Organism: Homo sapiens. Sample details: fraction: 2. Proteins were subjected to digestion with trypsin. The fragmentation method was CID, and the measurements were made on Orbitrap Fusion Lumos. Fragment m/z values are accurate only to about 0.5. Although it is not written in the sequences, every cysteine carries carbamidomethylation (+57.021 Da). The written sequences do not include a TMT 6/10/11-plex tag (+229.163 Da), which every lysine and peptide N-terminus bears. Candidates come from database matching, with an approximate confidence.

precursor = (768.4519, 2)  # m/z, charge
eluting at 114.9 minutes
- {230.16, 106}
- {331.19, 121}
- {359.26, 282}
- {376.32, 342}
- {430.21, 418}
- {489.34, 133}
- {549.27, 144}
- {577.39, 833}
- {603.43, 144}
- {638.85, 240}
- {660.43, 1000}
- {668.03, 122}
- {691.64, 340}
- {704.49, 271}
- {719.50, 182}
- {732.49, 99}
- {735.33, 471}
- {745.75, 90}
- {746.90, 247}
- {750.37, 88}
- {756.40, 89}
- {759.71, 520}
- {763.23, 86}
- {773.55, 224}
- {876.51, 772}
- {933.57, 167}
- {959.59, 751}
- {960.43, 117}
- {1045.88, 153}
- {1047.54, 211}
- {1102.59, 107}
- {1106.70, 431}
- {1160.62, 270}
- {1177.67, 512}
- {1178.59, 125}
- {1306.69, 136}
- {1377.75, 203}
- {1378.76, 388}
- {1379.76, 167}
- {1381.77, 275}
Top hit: EAFWLGNLK [firm]
Modifications: only the fixed ones | Monoisotopic mass: 1534.8913 Da | Share of listed intensity explained: 66% | Bond coverage: 8 of 8 | Measured neutral mass: 1534.889 Da | Stretches of unproven order: none
Fragment matches:
- {230.16, 106} (?)
- {331.19, 121} (a1)
- {359.26, 282} (b1)
- {376.32, 342} (y1)
- {430.21, 418} (b2)
- {489.34, 133} (y2)
- {549.27, 144} (a3)
- {577.39, 833} (b3)
- {603.43, 144} (y3)
- {638.85, 240} (?)
- {660.43, 1000} (y4)
- {668.03, 122} (?)
- {691.64, 340} (?)
- {704.49, 271} (?)
- {719.50, 182} (?)
- {732.49, 99} (?)
- {735.33, 471} (?)
- {745.75, 90} (?)
- {746.90, 247} (?)
- {750.37, 88} (?)
- {756.40, 89} (?)
- {759.71, 520} (precursor-H2O(2+))
- {763.23, 86} (?)
- {773.55, 224} (y5)
- {876.51, 772} (b5)
- {933.57, 167} (b6)
- {959.59, 751} (y6)
- {960.43, 117} (y6 iso1)
- {1045.88, 153} (?)
- {1047.54, 211} (b7)
- {1102.59, 107} (?)
- {1106.70, 431} (y7)
- {1160.62, 270} (b8)
- {1177.67, 512} (y8)
- {1178.59, 125} (y8 iso1)
- {1306.69, 136} (?)
- {1377.75, 203} (?)
- {1378.76, 388} (?)
- {1379.76, 167} (?)
- {1381.77, 275} (?)